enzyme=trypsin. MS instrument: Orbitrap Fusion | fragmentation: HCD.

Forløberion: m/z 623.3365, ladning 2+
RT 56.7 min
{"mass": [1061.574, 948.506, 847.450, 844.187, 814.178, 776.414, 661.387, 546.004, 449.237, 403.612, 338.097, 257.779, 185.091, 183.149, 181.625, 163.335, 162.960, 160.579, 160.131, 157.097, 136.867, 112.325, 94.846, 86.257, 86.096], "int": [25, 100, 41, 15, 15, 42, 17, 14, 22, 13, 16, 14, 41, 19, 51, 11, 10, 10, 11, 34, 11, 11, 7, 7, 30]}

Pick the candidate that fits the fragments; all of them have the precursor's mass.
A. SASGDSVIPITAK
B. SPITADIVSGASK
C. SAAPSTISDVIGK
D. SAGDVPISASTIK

Chosen: B (SPITADIVSGASK).

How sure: 99%
Peak identities: [(449.237, "y5"), (661.387, "y7 +IV"), (776.414, "y8 +D"), (847.450, "y9 +A"), (948.506, "y10 +T"), (1061.574, "y11 +I"), (185.091, "b2 +SP"), (157.097, "a2"), (86.096, "imm(L/I)")]